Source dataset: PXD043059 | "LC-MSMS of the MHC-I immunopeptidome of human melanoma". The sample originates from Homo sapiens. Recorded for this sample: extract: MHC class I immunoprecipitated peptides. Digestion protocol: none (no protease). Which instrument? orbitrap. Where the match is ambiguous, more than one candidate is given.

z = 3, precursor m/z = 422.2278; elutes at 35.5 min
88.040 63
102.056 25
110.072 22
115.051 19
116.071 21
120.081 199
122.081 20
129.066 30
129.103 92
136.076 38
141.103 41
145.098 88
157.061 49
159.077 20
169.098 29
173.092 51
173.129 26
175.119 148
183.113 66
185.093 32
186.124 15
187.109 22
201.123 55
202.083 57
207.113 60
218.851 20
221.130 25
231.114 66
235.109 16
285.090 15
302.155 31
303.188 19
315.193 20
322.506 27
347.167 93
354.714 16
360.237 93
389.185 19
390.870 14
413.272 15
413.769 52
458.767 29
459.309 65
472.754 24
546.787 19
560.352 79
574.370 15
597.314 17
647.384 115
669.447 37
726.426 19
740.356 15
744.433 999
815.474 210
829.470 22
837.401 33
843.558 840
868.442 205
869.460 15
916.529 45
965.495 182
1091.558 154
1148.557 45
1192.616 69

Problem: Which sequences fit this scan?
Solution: {"NSFTAPSTVGKR": "99%"}

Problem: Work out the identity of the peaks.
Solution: 175.12 y1 +R; 360.24 y3 +GK; 459.31 y4 +V; 560.35 y5 +T; 647.38 y6 +S; 744.43 y7 +P; 815.47 y8 +A; 916.53 y9 +T; 458.77 y9++; 202.08 b2 +NS; 315.19 y6-H2O++; 726.43 y7-H2O; 141.10 int(AP-CO); 145.10 int(TA-CO); 169.10 int(AP); 173.09 int(TA); 173.13 int(TV-CO); 183.11 int(TV-H2O); 185.09 int(PS); 186.12 int(GK); 201.12 int(TV); 207.11 int(SF-CO); 235.11 int(SF); 120.08 immonium F

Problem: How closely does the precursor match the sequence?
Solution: Calculated m/z: 422.2263; error: +3.5 ppm.

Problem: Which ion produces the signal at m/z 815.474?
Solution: The signal at m/z 815.474 corresponds to y8, namely the last 8 residues (APSTVGKR), charge 1+.

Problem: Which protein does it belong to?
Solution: Poly(A)-specific ribonuclease PARN (PARN, O95453), residues 556 to 567.